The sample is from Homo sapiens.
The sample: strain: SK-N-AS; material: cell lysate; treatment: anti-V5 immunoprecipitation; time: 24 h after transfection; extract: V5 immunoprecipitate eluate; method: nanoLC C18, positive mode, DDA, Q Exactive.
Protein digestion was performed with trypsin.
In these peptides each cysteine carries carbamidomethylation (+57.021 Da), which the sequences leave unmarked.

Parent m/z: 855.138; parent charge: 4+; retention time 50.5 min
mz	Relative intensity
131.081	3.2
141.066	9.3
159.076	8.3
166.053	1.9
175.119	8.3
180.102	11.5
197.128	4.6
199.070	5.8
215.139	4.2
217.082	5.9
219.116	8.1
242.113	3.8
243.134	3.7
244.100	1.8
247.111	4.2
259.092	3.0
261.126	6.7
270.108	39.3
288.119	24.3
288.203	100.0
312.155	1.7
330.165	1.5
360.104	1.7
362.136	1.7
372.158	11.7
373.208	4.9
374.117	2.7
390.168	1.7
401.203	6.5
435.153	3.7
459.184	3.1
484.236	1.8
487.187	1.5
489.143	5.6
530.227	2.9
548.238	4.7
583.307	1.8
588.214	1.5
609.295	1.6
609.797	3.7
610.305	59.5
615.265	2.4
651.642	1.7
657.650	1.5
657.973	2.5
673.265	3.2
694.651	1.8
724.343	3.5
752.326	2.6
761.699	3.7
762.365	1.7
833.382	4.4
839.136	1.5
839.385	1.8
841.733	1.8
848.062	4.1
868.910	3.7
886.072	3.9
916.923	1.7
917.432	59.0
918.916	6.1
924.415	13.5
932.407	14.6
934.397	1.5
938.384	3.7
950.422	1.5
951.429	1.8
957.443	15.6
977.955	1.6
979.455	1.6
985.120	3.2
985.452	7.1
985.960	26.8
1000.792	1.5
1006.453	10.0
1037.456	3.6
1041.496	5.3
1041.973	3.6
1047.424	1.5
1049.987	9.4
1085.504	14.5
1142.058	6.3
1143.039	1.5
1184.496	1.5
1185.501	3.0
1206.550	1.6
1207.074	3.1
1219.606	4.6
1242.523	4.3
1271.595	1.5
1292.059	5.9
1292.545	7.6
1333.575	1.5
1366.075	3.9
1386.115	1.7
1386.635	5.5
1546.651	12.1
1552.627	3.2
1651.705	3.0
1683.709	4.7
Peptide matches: {"ASEIM(+15.99)VDDEELAQHPATTEDIRVCCQDIR": 0.99}
Mods: oxidation on M5; Cleavages seen: 19 of 28; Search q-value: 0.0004; From protein: pre-rRNA 2'-O-ribose RNA methyltransferase FTSJ3 (FTSJ3, Q8IY81); Taxon: Homo sapiens; Residues the ladder does not order: A1-S2, D8-E9, E19-D20, I21-R22, V23-D27
Fragment ions: a2 = 131.081; b2-18 = 141.066; b2 = 159.076; y1 = 175.119; int SE-18 = 199.070; int EI-28 = 215.139; int SE = 217.082; int M(+15.99)V-28 = 219.116; int EI = 243.134; int M(+15.99)V = 247.111; int EE = 259.092; int IM(+15.99) = 261.126; b3-18 = 270.108; b3 = 288.119; y2 = 288.203; int SEI-18 = 312.155; int SEI = 330.165; int DDE = 360.104; int M(+15.99)VD = 362.136; int EIM(+15.99)-18 = 372.158; a4 = 373.208; int DEE = 374.117; int EIM(+15.99) = 390.168; b4 = 401.203; b5-64 = 484.236; int DDEE = 489.143; b5-18 = 530.227; b5 = 548.238; b6-64 = 583.307; y9(2+) = 610.305; int PATTED = 615.265; y16(3+) = 657.650; y19(3+) = 761.699; y13(2+) = 833.382; parent-64(4+) = 839.136; parent-64(4+) M+1 = 839.385; y14(2+) = 868.910; y22(3+) = 886.072; y15(2+) = 917.432; b17-17(2+) = 918.916; y23(3+) = 924.415; y7-18 = 932.407; y7 = 950.422; y7 M+1 = 951.429; y24(3+) = 957.443; b18(2+) = 977.955; y16(2+) = 985.960; y25(3+) = 1006.453; y17-17(2+) = 1041.496; y17(2+) = 1049.987; y18(2+) = 1085.504; y19(2+) = 1142.058; y20(2+) = 1206.550; y9 = 1219.606; y23(2+) = 1386.115